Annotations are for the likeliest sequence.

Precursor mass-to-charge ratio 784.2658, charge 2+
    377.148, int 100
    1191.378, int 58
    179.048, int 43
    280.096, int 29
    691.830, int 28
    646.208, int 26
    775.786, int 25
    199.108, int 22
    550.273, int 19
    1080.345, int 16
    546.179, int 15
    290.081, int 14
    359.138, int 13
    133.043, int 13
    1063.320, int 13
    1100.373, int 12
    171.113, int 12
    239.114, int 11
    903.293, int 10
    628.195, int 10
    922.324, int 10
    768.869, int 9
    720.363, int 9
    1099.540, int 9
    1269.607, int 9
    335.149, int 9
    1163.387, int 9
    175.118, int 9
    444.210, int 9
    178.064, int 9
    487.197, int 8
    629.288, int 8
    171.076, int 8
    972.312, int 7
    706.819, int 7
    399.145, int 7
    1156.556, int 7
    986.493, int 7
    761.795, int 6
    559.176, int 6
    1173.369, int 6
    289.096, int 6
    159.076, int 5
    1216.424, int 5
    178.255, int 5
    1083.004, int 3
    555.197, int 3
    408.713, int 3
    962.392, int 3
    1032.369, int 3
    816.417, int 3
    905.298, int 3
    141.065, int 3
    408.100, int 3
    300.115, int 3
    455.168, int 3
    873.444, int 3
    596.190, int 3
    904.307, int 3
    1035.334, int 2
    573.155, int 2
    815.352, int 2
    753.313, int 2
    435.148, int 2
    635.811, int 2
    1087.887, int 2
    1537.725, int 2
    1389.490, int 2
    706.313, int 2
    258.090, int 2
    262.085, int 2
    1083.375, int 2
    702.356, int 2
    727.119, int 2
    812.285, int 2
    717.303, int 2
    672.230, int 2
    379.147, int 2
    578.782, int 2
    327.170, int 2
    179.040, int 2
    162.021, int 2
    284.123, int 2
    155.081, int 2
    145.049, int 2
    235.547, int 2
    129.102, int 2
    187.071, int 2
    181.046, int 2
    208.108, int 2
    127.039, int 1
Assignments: 179.048 y1 | 280.096 y2 | 377.148 y3 | 922.324 y7 | 239.114 b2 | 399.145 b3 | 559.176 b4 | 646.208 b5 | 903.293 b7 | 1063.320 b8 | 1191.378 b9 | 596.190 b9++ | 1389.490 b11 | 262.085 y2-H2O | 359.138 y3-H2O | 487.197 y4-H2O | 904.307 y7-H2O | 905.298 y7-NH3 | 628.195 b5-H2O | 1173.369 b9-H2O | 1163.387 a9 | 171.113 internal PT-CO | 199.108 internal PT | 258.090 internal PC(cam) | 289.096 internal C(cam)Q | 408.100 internal C(cam)C(cam)S | 546.179 internal PC(cam)C(cam)Q | 133.043 imm C(cam)
Proposed peptides:
1. THC(cam)C(cam)SPC(cam)C(cam)QPTC(cam) (confidence 99%)
PTMs: carbamidomethylation on C3, carbamidomethylation on C4, carbamidomethylation on C7, carbamidomethylation on C8 and carbamidomethylation on C12
Monoisotopic mass: 1566.5142 Da
Mass error: +1.8 ppm
Backbone bonds with an ion: 9 of 11
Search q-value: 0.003
Precursor neutral mass: 1566.517 Da
Termini: one end was not made by the enzyme

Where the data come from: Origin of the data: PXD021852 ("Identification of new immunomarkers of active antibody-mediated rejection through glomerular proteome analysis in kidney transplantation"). Species: Homo sapiens. The sample: material: laser-microdissected glomeruli from FFPE kidney allograft biopsy. The proteins were cleaved with trypsin. Instrument for these spectra: Orbitrap Fusion Lumos.